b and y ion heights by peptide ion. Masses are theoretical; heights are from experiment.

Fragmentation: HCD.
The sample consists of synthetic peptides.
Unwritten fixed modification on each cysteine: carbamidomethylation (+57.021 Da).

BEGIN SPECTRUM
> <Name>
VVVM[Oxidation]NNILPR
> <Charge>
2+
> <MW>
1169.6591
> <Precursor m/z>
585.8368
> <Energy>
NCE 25
175.119 / 0.050 <y1>
199.144 / 0.590 <b2>
272.172 / 0.840 <y2>
298.213 / 0.140 <b3>
385.256 / 0.380 <y3>
437.234 / 0.140 <y7++>
445.248 / 0.070 <b4>
486.768 / 1.000 <y8++>
498.340 / 0.110 <y4>
536.303 / 0.120 <y9++>
559.291 / 0.020 <b5>
612.383 / 0.100 <y5>
673.334 / 0.040 <b6>
726.426 / 0.330 <y6>
786.418 / 0.100 <b7>
873.461 / 0.360 <y7>
899.502 / 0.080 <b8>
972.530 / 0.470 <y8>
1071.598 / 0.020 <y9>
END SPECTRUM

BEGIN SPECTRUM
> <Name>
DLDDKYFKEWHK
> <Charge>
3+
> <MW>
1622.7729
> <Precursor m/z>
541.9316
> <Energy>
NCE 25
147.113 / 0.120 <y1>
229.118 / 0.300 <b2>
284.172 / 0.030 <y2>
300.150 / 0.020 <y4++>
344.145 / 0.050 <b3>
364.198 / 0.030 <y5++>
437.732 / 0.020 <y6++>
459.172 / 0.040 <b4>
470.251 / 0.050 <y3>
519.264 / 0.040 <y7++>
577.772 / 0.030 <b9++>
583.311 / 0.140 <y8++>
587.267 / 0.010 <b5>
599.294 / 0.080 <y4>
640.825 / 0.160 <y9++>
698.338 / 1.000 <y10++>
727.389 / 0.030 <y5>
739.341 / 0.140 <b11++>
750.330 / 0.020 <b6>
754.880 / 0.020 <y11++>
874.457 / 0.010 <y6>
897.399 / 0.020 <b7>
1037.520 / 0.020 <y7>
END SPECTRUM

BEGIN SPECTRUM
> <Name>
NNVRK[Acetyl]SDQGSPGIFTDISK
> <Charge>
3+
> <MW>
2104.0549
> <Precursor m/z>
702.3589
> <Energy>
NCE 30
147.113 / 0.120 <y1>
229.093 / 0.130 <b2>
234.145 / 0.150 <y2>
328.162 / 0.030 <b3>
347.229 / 0.070 <y3>
428.717 / 0.100 <b7++>
462.256 / 0.040 <y4>
489.269 / 0.810 <y9++>
492.746 / 0.080 <b8++>
521.257 / 0.180 <b9++>
532.785 / 0.020 <y10++>
563.304 / 0.170 <y5>
564.773 / 0.050 <b10++>
613.300 / 0.040 <b11++>
710.372 / 0.440 <y6>
741.400 / 0.080 <b6>
823.456 / 0.120 <y7>
856.427 / 0.310 <b7>
880.477 / 0.320 <y8>
938.992 / 0.060 <y17++>
977.530 / 1.000 <y9>
984.486 / 0.090 <b8>
1041.507 / 0.110 <b9>
1121.584 / 0.160 <y11>
1128.539 / 0.530 <b10>
END SPECTRUM

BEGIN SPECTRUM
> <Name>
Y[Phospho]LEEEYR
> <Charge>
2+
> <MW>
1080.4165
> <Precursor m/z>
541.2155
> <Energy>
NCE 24
175.119 / 0.090 <y1>
338.182 / 0.180 <y2>
357.121 / 0.380 <b2>
419.701 / 0.030 <y6++>
467.225 / 0.190 <y3>
486.164 / 0.060 <b3>
596.267 / 0.470 <y4>
615.206 / 0.030 <b4>
725.310 / 1.000 <y5>
744.249 / 0.020 <b5>
838.394 / 0.090 <y6>
END SPECTRUM

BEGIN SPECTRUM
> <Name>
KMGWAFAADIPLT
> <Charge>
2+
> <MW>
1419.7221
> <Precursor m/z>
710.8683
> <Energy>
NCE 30
120.066 / 0.040 <y1>
233.150 / 0.100 <y2>
330.202 / 1.000 <y3>
396.697 / 0.020 <b7++>
432.215 / 0.010 <b8++>
443.286 / 0.030 <y4>
489.729 / 0.060 <b9++>
503.243 / 0.040 <b4>
546.271 / 0.040 <b10++>
574.281 / 0.070 <b5>
594.797 / 0.080 <b11++>
721.349 / 0.070 <b6>
792.386 / 0.080 <b7>
863.423 / 0.070 <b8>
978.450 / 0.530 <b9>
1091.534 / 0.780 <b10>
1301.671 / 0.010 <b12>
END SPECTRUM

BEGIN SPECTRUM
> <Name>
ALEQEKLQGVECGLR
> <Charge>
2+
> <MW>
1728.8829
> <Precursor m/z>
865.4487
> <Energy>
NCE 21
175.119 / 0.180 <y1>
185.128 / 0.070 <b2>
345.224 / 0.140 <y3>
505.255 / 0.340 <y4>
571.272 / 0.580 <b5>
634.298 / 0.460 <y5>
699.367 / 0.350 <b6>
708.867 / 0.700 <y12++>
733.366 / 0.140 <y6>
773.388 / 0.720 <y13++>
790.388 / 1.000 <y7>
812.451 / 0.610 <b7>
918.446 / 0.840 <y8>
940.510 / 0.770 <b8>
997.531 / 0.160 <b9>
1031.530 / 0.720 <y9>
1096.600 / 0.430 <b10>
1159.625 / 0.550 <y10>
1225.642 / 0.260 <b11>
1288.668 / 0.210 <y11>
END SPECTRUM

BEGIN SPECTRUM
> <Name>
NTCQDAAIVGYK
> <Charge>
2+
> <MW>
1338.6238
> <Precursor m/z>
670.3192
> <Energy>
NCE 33
147.113 / 0.360 <y1>
216.098 / 0.380 <b2>
310.176 / 0.270 <y2>
367.198 / 0.950 <y3>
376.129 / 0.110 <b3>
466.266 / 1.000 <y4>
562.774 / 0.110 <y10++>
579.350 / 0.450 <y5>
650.387 / 0.440 <y6>
721.424 / 0.500 <y7>
761.288 / 0.030 <b7>
836.451 / 0.840 <y8>
964.510 / 0.500 <y9>
1124.541 / 0.460 <y10>
1225.588 / 0.030 <y11>
END SPECTRUM

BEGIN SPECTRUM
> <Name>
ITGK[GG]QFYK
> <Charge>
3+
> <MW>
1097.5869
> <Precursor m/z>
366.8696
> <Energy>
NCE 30
147.113 / 1.000 <y1>
215.139 / 0.240 <b2>
310.176 / 0.770 <y2>
414.224 / 0.450 <y5++>
442.735 / 0.100 <y6++>
457.245 / 0.550 <y3>
493.259 / 0.100 <y7++>
585.303 / 0.560 <y4>
827.441 / 0.400 <y5>
884.462 / 0.170 <y6>
END SPECTRUM

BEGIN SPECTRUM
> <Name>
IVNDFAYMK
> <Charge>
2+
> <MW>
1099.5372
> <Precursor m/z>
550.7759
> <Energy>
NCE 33
147.113 / 0.250 <y1>
213.160 / 0.290 <b2>
278.153 / 0.190 <y2>
327.203 / 0.020 <b3>
441.217 / 0.310 <y3>
442.230 / 0.060 <b4>
512.254 / 0.220 <y4>
659.322 / 0.240 <y5>
660.335 / 0.070 <b6>
774.349 / 0.160 <y6>
888.392 / 1.000 <y7>
987.460 / 0.350 <y8>
END SPECTRUM

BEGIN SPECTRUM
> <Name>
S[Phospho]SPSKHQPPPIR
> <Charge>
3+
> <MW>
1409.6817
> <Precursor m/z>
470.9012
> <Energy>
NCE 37
175.119 / 0.220 <y1>
193.132 / 0.020 <y3++>
241.658 / 0.110 <y4++>
290.184 / 0.180 <y5++>
385.256 / 0.240 <y3>
422.743 / 0.030 <y7++>
482.309 / 0.520 <y4>
530.307 / 0.040 <y9++>
578.833 / 0.070 <y10++>
579.361 / 1.000 <y5>
707.420 / 0.110 <y6>
844.479 / 0.060 <y7>
END SPECTRUM

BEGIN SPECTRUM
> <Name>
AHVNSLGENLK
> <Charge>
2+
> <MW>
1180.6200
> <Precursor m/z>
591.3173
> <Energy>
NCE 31
147.113 / 0.110 <y1>
209.103 / 1.000 <b2>
260.197 / 0.050 <y2>
308.172 / 0.320 <b3>
374.240 / 0.080 <y3>
422.215 / 0.060 <b4>
503.282 / 0.020 <y4>
509.247 / 0.020 <b5>
555.799 / 0.220 <y10++>
560.304 / 0.130 <y5>
622.331 / 0.030 <b6>
673.388 / 0.060 <y6>
679.352 / 0.020 <b7>
760.420 / 0.140 <y7>
808.395 / 0.040 <b8>
874.463 / 0.410 <y8>
922.438 / 0.070 <b9>
973.531 / 0.460 <y9>
1035.522 / 0.030 <b10>
END SPECTRUM

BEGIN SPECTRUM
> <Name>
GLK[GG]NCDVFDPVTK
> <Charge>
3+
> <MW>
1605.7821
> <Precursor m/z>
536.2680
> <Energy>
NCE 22
147.113 / 0.020 <y1>
171.113 / 0.060 <b2>
222.644 / 0.010 <y4++>
248.160 / 0.030 <y2>
344.166 / 0.020 <b5++>
353.692 / 0.100 <y6++>
401.679 / 0.250 <b6++>
403.226 / 0.060 <y7++>
413.251 / 0.080 <b3>
444.282 / 0.240 <y4>
451.213 / 0.170 <b7++>
524.748 / 0.020 <b8++>
527.294 / 0.040 <b4>
540.755 / 0.020 <y9++>
559.309 / 0.230 <y5>
582.261 / 0.030 <b9++>
597.777 / 0.040 <y10++>
687.324 / 0.020 <b5>
706.377 / 1.000 <y6>
718.846 / 0.230 <y11++>
802.351 / 0.260 <b6>
805.445 / 0.180 <y7>
901.420 / 0.090 <b7>
920.472 / 0.060 <y8>
END SPECTRUM

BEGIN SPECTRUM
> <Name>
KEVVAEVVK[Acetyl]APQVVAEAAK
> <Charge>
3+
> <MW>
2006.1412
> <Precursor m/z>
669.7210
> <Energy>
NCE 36
147.113 / 0.250 <y1>
218.150 / 0.110 <y2>
258.145 / 0.140 <b2>
289.187 / 0.110 <y3>
357.213 / 0.060 <b3>
418.230 / 0.130 <y4>
456.282 / 0.140 <b4>
456.761 / 0.370 <y9++>
489.267 / 0.260 <y5>
527.319 / 0.130 <b5>
588.335 / 0.340 <y6>
656.361 / 0.370 <b6>
687.404 / 0.450 <y7>
710.414 / 0.050 <b13++>
755.430 / 0.780 <b7>
815.462 / 0.180 <y8>
854.498 / 0.540 <b8>
912.515 / 1.000 <y9>
983.552 / 0.270 <y10>
1024.604 / 0.120 <b9>
1095.641 / 0.100 <b10>
1153.658 / 0.110 <y11>
END SPECTRUM

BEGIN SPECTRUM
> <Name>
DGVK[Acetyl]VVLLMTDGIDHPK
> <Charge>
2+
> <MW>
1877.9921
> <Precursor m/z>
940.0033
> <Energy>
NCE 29
147.113 / 0.090 <y1>
244.166 / 0.260 <y2>
272.124 / 0.240 <b3>
381.224 / 0.340 <y3>
442.230 / 1.000 <b4>
541.298 / 0.680 <b5>
640.366 / 0.340 <b6>
666.357 / 0.450 <y6>
753.451 / 0.250 <b7>
781.384 / 0.130 <y7>
804.445 / 0.090 <y14++>
866.535 / 0.100 <b8>
882.432 / 0.410 <y8>
1013.472 / 0.870 <y9>
1126.556 / 0.680 <y10>
1239.640 / 0.830 <y11>
1338.709 / 0.820 <y12>
1437.777 / 0.250 <y13>
END SPECTRUM